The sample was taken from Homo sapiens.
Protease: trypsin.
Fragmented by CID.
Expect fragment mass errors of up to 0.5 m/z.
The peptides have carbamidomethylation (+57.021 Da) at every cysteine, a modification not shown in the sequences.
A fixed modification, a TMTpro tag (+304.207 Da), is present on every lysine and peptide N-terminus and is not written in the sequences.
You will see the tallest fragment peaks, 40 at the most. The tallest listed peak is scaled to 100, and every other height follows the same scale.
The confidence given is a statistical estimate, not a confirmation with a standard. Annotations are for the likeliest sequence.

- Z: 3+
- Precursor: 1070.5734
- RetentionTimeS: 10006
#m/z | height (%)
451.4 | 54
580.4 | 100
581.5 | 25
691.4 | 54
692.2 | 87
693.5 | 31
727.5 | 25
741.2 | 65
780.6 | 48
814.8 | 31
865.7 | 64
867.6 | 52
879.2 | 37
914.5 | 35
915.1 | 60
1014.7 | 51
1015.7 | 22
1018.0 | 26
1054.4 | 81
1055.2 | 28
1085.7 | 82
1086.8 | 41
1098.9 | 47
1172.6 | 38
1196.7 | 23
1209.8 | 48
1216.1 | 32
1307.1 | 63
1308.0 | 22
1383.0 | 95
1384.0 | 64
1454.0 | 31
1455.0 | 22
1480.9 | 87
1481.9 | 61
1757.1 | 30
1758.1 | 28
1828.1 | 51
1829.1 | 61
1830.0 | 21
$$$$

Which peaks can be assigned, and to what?
451.4 = y1, 580.4 = y2, 581.5 = y2 isotope, 692.2 = y10++, 693.5 = y3, 727.5 = y11++, 741.2 = b12++, 780.6 = y4, 814.8 = b13++, 865.7 = y13++ or b6, 867.6 = y5, 879.2 = b14++, 914.5 = b15++, 915.1 = y14++, 1014.7 = y6, 1015.7 = y6 isotope, 1054.4 = b18-H2O++, 1085.7 = y7, 1086.8 = y7 isotope, 1098.9 = b19++, 1172.6 = b20++, 1196.7 = b9, 1383.0 = y10, 1384.0 = y10 isotope, 1454.0 = y11, 1455.0 = y11 isotope, 1480.9 = b12, 1481.9 = b12 isotope, 1757.1 = b14, 1758.1 = b14 isotope, 1828.1 = b15

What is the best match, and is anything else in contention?
GVSGFIDSEQGVFEAPTVAFSSLEK
Estimated confidence: very high, 99%

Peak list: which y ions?
y1, y2, y3, y4, y5, y6, y7, y10, y11 and y14.

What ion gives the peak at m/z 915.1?
The peak at m/z 915.1 comes from y14++, that is, the last 14 residues (VFEAPTVAFSSLEK), charge 2+.

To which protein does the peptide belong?
Thioredoxin domain-containing protein 11 (TXNDC11, Q6PKC3), residues 542 to 566.

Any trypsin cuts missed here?
None were missed.